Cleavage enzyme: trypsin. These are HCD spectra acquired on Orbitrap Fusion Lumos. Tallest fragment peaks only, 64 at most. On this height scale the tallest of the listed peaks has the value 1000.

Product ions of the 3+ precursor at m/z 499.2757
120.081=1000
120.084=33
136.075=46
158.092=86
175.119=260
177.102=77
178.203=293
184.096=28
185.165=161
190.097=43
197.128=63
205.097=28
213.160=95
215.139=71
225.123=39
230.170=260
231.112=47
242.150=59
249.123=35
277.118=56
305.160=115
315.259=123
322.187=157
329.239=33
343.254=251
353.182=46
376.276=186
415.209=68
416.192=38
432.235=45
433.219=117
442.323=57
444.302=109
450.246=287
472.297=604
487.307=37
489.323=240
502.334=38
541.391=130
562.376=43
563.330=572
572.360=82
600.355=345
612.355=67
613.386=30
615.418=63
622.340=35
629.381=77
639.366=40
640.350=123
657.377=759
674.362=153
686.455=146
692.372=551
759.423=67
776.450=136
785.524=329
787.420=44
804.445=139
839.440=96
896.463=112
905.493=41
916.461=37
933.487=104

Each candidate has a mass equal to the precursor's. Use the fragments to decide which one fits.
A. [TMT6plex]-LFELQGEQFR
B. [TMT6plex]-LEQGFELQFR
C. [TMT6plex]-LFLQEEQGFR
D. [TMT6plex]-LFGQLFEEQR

The peptide is [TMT6plex]-LEQGFELQFR (B). Matched fragment ions of the b and y series: 4 for A, 13 for B, 3 for C and 2 for D.

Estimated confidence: 0.99
Fragment matches: 120.081 imm. F, 158.092 y1-17, 175.119 y1, 177.102 int GF-28, 205.097 int GF, 230.170 cleaved tag, 242.150 int LQ, 249.123 int FE-28, 277.118 int FE, 305.160 y2-17, 315.259 a1, 322.187 y2, 343.254 b1, 432.235 y3-18, 433.219 y3-17, 444.302 a2, 450.246 y3, 472.297 b2, 563.330 y4, 572.360 a3, 600.355 b3, 629.381 a4, 639.366 b4-18, 640.350 b4-17, 657.377 b4, 674.362 y5-18, 692.372 y5, 776.450 a5, 787.420 b5-17, 804.445 b5, 839.440 y6, 896.463 y7, 905.493 a6, 916.461 b6-17, 933.487 b6